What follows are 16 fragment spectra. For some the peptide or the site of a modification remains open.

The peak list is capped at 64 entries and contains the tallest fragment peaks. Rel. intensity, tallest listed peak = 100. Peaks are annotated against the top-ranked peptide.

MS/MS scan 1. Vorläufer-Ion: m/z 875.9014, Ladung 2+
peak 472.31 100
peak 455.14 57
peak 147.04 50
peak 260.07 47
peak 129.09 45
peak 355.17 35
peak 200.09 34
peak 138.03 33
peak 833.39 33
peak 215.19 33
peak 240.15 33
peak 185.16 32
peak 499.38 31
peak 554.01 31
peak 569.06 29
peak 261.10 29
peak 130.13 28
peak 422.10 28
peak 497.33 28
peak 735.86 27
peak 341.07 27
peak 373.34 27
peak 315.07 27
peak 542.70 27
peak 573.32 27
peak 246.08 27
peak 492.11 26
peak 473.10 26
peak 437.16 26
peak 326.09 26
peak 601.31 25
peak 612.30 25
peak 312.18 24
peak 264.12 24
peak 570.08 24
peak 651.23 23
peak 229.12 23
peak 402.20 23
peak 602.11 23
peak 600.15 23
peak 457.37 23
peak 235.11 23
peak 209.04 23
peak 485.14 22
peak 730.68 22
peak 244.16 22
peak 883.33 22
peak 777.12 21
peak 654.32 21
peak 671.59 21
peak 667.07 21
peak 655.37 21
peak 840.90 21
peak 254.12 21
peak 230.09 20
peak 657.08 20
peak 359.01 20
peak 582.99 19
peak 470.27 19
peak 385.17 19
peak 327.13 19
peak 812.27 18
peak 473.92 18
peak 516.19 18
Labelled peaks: none made
Possible identities: none found

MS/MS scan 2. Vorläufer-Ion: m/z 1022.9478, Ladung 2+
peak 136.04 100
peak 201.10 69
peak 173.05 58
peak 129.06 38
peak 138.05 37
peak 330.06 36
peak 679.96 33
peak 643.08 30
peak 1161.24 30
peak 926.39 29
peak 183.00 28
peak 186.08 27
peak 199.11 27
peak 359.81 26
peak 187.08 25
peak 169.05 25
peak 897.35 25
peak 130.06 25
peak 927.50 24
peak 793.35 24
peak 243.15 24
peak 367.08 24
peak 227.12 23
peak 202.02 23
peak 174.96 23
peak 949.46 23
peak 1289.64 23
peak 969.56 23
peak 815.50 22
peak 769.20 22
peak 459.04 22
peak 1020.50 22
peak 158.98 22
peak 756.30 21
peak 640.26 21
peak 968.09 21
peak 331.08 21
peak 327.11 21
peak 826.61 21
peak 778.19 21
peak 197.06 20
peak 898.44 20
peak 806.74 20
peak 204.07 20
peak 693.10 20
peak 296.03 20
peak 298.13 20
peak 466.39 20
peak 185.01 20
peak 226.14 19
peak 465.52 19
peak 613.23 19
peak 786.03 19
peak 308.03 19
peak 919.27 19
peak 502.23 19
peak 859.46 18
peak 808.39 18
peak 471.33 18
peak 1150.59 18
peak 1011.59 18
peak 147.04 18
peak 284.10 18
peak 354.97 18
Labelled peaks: none made
Possible identities: unknown

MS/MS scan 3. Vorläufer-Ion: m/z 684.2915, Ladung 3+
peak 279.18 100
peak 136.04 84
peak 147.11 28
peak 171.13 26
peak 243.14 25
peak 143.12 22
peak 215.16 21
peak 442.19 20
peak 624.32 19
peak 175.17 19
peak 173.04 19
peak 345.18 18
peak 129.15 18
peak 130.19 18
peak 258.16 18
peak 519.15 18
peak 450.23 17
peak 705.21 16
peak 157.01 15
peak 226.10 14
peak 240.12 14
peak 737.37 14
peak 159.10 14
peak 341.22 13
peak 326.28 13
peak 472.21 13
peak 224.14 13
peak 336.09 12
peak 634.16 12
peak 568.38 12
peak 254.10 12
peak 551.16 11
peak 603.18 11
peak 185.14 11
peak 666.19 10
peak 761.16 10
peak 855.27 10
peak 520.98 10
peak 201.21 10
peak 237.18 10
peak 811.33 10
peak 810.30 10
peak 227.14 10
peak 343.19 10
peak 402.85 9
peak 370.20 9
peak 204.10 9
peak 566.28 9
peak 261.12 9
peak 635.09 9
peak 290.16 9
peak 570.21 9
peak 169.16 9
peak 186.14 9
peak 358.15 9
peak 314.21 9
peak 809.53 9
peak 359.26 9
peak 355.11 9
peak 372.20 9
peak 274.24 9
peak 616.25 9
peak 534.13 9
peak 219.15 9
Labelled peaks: none made
Possible identities: no peptide assigned

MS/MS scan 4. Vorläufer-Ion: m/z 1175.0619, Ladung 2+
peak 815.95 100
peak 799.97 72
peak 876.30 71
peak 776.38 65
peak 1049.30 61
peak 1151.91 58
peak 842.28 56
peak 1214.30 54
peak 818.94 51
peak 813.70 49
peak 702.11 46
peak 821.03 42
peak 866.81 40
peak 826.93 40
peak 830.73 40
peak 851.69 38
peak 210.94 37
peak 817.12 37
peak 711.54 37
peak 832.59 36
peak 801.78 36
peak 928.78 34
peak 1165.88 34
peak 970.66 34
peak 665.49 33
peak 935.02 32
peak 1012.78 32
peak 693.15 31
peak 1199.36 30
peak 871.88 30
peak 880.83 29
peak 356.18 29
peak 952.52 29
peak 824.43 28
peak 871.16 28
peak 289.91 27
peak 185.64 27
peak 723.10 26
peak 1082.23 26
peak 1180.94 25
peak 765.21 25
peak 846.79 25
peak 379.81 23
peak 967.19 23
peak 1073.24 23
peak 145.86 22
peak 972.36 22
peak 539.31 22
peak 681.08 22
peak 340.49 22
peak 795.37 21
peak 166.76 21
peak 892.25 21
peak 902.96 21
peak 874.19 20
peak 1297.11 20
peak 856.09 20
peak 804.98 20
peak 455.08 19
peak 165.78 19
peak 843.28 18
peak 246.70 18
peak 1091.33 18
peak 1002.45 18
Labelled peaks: none made
Possible identities: no reliable match

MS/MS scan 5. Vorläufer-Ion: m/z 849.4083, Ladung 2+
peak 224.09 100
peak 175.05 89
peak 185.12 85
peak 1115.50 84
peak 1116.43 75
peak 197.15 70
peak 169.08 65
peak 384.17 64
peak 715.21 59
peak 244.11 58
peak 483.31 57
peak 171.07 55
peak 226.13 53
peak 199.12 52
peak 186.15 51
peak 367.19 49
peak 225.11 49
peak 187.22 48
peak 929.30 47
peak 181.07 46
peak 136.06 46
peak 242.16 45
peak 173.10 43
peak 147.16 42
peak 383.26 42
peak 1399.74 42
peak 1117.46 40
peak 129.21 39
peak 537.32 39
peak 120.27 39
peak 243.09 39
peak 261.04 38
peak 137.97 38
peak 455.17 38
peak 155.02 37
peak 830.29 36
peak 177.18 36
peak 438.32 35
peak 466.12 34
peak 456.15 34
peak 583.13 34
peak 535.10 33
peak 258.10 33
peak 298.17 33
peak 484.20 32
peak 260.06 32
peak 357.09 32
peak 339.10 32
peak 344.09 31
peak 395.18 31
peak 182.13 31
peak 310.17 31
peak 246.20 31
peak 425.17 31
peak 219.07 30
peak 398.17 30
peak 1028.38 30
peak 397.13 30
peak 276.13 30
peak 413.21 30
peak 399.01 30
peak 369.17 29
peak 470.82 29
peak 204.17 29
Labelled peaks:
- y1, 175.05
- y3, 455.17
- y4, 583.13
- b2, 242.16
- b3, 357.09
- b8, 929.30
- b9, 1028.38
- b10, 1115.50
- y2-H3PO4, 244.11
- b2-H2O, 224.09
- b3-H2O, 339.10
- b10 isotope, 1116.43
Possible identities: {"QLDEKDSLVSQLS[Phospho]R": 0.65, "QLDEKDSLVS[Phospho]QLSR": 0.30}

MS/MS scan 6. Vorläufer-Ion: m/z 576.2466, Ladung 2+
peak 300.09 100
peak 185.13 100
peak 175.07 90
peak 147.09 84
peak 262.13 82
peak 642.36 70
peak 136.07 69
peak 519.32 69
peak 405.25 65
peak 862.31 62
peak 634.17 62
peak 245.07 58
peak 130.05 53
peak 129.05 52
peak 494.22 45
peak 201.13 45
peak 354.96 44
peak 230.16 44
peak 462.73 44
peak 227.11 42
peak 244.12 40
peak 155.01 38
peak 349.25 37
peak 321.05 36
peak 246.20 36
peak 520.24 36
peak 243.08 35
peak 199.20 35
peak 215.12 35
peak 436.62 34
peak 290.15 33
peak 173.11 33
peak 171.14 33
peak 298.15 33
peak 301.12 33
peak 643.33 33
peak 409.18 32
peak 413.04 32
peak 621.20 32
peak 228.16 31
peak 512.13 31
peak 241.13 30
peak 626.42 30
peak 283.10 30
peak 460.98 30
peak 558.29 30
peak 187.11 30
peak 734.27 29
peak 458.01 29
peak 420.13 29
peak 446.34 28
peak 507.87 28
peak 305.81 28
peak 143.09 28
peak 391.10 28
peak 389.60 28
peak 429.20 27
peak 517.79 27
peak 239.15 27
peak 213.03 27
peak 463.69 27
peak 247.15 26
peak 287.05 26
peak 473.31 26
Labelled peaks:
- y1, 147.09
- y2, 262.13
- y3, 349.25
- b2, 171.14
- a2, 143.09
- b4 or y9 2+, 519.32
- b5-H2O or y5-NH3, 558.29
Possible identities: {"IGS[Phospho]T[Phospho]GLLSDK via the M+1 peak": 0.95}
Intensity explained: 14%

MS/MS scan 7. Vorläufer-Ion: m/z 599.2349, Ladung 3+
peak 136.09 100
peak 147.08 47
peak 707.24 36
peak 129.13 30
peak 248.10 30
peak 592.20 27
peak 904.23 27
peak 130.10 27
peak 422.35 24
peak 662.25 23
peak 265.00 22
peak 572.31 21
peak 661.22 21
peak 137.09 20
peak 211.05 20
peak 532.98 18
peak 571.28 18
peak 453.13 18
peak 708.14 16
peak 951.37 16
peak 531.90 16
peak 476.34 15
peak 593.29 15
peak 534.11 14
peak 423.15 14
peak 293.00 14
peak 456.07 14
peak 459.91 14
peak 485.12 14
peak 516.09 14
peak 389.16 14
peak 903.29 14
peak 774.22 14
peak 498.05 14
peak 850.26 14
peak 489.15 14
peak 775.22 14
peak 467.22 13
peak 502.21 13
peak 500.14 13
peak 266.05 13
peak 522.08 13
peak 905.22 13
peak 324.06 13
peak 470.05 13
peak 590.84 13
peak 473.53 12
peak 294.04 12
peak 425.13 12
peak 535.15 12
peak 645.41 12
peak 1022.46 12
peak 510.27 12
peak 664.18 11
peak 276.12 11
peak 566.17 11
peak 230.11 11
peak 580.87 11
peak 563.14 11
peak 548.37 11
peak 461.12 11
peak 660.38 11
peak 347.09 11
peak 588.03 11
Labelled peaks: none made
Possible identities: no reliable match

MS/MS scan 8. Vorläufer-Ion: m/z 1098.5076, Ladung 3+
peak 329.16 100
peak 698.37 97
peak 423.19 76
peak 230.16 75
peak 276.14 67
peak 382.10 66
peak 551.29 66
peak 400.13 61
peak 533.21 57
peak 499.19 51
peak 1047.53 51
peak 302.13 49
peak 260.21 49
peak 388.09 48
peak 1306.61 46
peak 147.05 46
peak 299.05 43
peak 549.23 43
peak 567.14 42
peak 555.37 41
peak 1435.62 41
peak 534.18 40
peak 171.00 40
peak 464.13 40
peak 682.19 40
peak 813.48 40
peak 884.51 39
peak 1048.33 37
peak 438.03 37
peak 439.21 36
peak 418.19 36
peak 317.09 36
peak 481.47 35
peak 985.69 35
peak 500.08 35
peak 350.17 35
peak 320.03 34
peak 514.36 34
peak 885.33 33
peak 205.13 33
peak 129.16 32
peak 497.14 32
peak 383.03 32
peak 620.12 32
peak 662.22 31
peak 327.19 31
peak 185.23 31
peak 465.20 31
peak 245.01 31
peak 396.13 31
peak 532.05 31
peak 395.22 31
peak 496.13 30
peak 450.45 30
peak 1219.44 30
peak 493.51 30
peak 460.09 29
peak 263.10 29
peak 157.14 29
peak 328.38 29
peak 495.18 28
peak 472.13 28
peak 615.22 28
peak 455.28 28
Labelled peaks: none made
Possible identities: not identified

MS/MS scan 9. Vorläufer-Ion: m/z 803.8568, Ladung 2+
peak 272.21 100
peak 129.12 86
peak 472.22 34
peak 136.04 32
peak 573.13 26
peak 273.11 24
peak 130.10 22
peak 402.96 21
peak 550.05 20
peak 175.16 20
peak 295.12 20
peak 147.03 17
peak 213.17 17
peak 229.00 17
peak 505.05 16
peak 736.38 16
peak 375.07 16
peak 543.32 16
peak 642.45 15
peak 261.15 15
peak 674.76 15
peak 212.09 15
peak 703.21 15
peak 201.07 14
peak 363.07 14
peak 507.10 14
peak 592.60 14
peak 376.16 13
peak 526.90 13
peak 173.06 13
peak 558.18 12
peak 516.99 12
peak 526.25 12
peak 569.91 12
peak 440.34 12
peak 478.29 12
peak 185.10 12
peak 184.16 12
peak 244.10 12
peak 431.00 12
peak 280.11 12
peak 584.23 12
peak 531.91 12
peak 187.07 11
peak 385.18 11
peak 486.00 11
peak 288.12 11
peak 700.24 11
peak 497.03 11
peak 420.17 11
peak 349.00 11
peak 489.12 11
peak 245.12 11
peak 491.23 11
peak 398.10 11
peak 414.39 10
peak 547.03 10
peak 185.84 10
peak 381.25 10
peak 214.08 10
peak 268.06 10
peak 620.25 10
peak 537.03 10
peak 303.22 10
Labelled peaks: none made
Possible identities: unknown

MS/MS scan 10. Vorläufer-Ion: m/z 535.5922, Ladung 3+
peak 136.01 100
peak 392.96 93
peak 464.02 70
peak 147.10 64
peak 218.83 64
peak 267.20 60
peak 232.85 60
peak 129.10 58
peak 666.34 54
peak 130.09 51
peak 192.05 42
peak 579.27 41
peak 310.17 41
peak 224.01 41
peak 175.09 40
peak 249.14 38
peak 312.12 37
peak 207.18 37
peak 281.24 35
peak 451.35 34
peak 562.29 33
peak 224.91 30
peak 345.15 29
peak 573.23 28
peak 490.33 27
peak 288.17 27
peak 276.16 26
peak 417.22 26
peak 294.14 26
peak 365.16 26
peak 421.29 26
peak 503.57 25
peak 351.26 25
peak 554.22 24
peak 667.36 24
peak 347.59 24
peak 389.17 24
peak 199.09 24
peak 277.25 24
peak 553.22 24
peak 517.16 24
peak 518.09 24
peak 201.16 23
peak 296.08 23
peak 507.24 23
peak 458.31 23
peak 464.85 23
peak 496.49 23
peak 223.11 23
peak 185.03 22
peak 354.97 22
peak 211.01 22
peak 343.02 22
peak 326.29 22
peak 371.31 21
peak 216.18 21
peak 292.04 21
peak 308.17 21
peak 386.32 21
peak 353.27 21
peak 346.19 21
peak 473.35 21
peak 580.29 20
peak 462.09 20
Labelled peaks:
- y1, 147.10
- y2, 294.14
- y3, 365.16
- y4, 464.02
- y5, 579.27
- b2, 185.03
- y1-H2O, 129.10
- y2-H2O, 276.16
- Y immonium, 136.01
- y4 isotope, 464.85
- y5 isotope, 580.29
Possible identities: {"PSLGSTGDFYDVAFK via the M+1 peak": 0.90}
Intensity explained: 23%

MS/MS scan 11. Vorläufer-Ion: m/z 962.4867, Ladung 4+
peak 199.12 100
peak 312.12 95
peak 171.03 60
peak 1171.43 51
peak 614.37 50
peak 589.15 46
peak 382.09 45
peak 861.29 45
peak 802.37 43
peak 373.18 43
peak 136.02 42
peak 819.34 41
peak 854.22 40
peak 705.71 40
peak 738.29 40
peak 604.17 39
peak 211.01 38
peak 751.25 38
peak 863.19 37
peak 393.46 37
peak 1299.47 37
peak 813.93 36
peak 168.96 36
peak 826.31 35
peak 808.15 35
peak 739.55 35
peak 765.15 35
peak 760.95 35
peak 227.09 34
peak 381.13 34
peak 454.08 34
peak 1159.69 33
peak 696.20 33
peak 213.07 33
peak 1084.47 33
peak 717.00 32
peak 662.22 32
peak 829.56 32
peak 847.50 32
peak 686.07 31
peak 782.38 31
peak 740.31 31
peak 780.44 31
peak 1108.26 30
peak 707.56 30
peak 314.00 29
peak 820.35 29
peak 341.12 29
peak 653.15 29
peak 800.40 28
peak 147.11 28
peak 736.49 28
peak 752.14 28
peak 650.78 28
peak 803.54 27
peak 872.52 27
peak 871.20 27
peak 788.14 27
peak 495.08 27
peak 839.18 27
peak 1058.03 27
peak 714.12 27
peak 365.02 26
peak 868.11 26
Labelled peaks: none made
Possible identities: unknown

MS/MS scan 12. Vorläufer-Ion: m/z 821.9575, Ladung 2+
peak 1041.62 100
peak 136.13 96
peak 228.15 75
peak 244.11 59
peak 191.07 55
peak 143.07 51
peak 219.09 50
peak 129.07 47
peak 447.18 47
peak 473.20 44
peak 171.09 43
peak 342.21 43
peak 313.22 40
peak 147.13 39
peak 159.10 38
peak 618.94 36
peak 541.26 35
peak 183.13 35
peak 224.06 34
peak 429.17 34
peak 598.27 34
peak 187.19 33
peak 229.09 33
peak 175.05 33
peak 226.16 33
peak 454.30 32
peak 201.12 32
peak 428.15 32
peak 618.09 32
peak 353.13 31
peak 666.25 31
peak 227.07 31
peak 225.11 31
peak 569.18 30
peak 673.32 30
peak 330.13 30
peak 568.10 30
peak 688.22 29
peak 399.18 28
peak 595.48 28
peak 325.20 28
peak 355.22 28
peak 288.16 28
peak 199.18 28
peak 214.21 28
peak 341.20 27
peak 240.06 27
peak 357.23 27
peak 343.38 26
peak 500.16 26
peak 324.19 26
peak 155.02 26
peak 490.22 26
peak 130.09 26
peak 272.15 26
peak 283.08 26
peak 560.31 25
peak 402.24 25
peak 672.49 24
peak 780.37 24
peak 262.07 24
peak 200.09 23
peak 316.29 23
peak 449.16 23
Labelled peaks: none made
Possible identities: none found

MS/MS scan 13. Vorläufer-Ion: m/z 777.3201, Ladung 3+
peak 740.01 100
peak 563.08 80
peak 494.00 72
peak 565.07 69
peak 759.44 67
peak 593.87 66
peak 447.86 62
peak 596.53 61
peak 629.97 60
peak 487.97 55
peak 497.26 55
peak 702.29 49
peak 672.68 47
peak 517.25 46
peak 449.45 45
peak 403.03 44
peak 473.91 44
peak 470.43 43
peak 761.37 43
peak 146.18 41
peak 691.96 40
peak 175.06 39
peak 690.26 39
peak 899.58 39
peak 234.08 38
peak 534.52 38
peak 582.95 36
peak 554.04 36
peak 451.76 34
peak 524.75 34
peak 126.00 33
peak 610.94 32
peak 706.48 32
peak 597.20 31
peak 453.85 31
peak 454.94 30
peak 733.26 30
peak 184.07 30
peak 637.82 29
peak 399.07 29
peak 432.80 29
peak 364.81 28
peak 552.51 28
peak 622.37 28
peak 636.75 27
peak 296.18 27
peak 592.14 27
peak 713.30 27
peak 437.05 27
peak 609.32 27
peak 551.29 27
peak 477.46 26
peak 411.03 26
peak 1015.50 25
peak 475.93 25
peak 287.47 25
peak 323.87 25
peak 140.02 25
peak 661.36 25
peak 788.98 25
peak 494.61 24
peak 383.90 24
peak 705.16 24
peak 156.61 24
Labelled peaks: none made
Possible identities: no reliable match

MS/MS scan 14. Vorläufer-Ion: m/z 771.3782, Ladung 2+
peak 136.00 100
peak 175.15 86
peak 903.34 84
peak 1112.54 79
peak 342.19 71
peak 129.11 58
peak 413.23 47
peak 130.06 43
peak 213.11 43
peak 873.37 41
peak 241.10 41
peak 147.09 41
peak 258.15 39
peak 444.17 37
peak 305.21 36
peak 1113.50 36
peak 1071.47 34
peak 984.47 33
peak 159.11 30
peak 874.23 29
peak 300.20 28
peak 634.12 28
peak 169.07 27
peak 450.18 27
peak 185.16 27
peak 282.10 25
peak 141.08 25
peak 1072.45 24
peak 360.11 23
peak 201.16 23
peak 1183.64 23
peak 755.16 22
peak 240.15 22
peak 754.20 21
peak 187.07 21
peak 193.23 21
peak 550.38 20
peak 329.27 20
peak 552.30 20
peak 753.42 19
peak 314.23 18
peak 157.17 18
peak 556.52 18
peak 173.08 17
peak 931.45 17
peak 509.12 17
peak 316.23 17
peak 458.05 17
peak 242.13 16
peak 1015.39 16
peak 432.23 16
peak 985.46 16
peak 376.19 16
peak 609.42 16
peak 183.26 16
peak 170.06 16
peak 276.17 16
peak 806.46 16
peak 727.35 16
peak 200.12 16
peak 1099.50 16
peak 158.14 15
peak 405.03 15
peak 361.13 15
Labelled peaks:
- y1, 175.15
- y7 2+, 444.17
- y8, 984.47
- y9, 1112.54
- b2, 173.08
- y1-H2O, 157.17
- y3-NH3, 316.23
- b4-NH3, 413.23
- y8 isotope, 985.46
- y9 isotope, 1113.50
Possible identities: {"GDTRQPFIT[Phospho]IASR": 0.95}
Error: +1.3 ppm
Intensity explained: 21%

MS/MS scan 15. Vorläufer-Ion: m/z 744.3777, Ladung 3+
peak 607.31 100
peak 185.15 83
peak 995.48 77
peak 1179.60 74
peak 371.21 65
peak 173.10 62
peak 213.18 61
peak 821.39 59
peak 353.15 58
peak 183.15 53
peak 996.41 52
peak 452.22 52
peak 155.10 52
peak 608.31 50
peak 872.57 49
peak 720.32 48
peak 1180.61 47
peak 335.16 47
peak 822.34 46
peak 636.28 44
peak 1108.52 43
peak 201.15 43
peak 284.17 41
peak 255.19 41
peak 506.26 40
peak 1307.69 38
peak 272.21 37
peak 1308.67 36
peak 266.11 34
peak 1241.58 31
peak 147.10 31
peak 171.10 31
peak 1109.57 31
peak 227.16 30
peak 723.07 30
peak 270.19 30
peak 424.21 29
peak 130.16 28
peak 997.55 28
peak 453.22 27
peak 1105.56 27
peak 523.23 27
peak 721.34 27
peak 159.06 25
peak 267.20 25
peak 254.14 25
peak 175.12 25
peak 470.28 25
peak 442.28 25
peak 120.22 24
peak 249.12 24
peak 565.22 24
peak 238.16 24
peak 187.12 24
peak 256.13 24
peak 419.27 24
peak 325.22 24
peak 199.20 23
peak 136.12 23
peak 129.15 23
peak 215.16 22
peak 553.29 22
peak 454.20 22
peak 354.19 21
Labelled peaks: none made
Possible identities: no peptide assigned

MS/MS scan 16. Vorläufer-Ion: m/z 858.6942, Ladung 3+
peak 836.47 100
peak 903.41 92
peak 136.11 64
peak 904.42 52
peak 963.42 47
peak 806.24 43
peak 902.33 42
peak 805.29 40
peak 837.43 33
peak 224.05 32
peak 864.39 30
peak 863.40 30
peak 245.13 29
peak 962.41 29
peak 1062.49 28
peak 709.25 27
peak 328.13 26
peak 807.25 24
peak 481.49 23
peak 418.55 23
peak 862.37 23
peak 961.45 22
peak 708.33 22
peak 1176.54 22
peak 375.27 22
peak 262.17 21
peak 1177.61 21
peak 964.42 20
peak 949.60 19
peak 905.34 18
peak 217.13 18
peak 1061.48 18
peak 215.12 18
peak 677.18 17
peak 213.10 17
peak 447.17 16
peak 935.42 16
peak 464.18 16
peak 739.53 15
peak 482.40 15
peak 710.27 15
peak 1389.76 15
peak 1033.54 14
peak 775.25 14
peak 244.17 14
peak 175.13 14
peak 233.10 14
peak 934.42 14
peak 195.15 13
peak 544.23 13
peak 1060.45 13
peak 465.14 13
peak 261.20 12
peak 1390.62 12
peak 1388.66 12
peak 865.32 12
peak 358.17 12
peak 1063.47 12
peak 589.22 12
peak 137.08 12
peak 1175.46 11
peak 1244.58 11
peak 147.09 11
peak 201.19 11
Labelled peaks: none made
Possible identities: not identified

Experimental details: Organism of origin: Mus musculus. Spectra were acquired on Orbitrap Fusion Lumos. MS2 resolution: low (0.5 m/z tolerance).